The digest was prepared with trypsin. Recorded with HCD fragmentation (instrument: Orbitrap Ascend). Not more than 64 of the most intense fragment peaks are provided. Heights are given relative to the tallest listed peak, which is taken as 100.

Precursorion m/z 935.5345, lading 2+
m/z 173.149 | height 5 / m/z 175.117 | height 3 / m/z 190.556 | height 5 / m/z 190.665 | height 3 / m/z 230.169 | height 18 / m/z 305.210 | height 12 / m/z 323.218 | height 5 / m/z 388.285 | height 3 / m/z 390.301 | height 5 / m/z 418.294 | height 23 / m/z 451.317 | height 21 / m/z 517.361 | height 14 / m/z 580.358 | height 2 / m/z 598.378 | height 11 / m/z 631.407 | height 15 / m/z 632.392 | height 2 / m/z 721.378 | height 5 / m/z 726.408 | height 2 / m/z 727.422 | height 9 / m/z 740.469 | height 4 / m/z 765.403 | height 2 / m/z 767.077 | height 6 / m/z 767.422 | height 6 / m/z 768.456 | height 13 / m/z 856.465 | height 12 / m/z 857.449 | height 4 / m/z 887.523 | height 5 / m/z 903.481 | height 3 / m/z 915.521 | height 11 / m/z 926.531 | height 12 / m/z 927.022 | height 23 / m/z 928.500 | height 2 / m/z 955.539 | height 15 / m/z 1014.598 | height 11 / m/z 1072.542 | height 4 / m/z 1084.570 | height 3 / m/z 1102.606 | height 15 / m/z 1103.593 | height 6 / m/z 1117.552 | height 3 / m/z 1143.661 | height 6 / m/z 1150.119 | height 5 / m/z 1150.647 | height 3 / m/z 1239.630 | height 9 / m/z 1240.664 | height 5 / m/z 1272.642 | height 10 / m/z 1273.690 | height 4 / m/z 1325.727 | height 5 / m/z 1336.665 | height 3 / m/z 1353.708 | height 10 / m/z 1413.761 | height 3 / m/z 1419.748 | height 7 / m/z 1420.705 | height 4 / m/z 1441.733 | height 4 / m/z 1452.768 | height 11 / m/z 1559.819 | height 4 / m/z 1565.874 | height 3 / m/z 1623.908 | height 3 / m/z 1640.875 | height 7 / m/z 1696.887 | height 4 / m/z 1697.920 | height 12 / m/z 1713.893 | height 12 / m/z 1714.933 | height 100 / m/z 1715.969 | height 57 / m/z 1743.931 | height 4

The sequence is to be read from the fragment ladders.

Since the precursor at m/z 935.5345 has charge 2+, its neutral mass is 1869.054 Da.

y ions read from the C-terminal end; the starting point is water plus a proton (19.018):
y1 451.317: +432.299 = K(+304.21)
y2 598.378: +147.061 = F
y3 727.422: +129.044 = E
y4 856.465: +129.043 = E
y5 955.539: +99.074 = V
y6 1102.606: +147.067 = F
y8 1353.708: +251.102 = possibly H + N (order not shown)
y9 1452.768: +99.060 = V
Step from the final y ion to the whole peptide (MH+): 417.29 = L/I with the terminal +304.21

In the b series, reading runs from the N-terminus and begins at a proton (1.007):
b1 418.294: +417.287 = L/I with the terminal +304.21
b2 517.361: +99.067 = V
b3 631.407: +114.046 = N
b4 768.456: +137.049 = H
b5 915.521: +147.065 = F
b6 1014.598: +99.077 = V
b 1419.748: +405.150 = a gap (residues unknown)
Between the last b ion and the whole peptide (MH+ - H2O): 432.30 = K(+304.21)

Record: peptide [TMTpro]-LVNHFVEEFK[TMTpro], matched; mass 1869.065 Da, calculated. Telling L from I takes more than these masses.

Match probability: 0.99
Annotated peaks:
418.294 b1
927.022 prec-NH3(2+)
451.317 y1
955.539 y5
631.407 b3
1102.606 y6
517.361 b2
768.456 b4
856.465 y4
926.531 prec-H2O(2+)
305.210 whole tag
1452.768 y9
1014.598 b6
915.521 b5
598.378 y2
1353.708 y8
727.422 y3
1419.748 b9
1143.661 b7
390.301 a1
740.469 a4
1336.665 y8-NH3
1084.570 y6-H2O